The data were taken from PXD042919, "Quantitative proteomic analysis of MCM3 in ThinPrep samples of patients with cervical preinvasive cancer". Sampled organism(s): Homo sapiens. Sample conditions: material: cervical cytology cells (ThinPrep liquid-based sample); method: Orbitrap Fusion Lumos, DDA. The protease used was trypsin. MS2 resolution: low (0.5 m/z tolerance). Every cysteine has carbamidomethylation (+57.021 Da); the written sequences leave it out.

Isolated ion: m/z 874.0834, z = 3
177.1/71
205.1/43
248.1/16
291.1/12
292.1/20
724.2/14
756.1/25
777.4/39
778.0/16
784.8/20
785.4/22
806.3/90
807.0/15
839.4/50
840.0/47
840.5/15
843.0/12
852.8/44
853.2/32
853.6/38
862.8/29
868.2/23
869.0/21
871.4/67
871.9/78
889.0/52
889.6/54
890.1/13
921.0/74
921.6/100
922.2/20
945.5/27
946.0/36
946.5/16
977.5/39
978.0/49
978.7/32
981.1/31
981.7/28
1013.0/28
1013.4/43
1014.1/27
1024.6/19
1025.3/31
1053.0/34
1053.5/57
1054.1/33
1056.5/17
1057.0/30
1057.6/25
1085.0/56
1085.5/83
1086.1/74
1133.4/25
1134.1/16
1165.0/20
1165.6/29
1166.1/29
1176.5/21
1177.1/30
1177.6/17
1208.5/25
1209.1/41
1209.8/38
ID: GFSCGSAIVGGGKRGAFSSVSM[+15.9949]SGGAGR
Confidence in the match: 90%
PTMs: oxidation on M22 | Elemental formula: C107H174N36O37S2 | Monoisotopic mass: 2619.2282 Da | Cleavages seen: 9 of 27 | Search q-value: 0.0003 | Order taken from the database: G1-F2, G11-R28
Annotation: 843.0 -> y18(2+), 871.9 -> y19(2+), 921.0 -> y20(2+), 978.0 -> y21(2+), 1013.4 -> y22(2+), 1057.0 -> y23(2+), 1085.5 -> y24(2+), 1165.6 -> y25(2+), 1209.1 -> y26(2+), 806.3 -> y26(3+), 205.1 -> b2, 292.1 -> b3, 177.1 -> a2, 868.2 -> precursor-H2O(3+)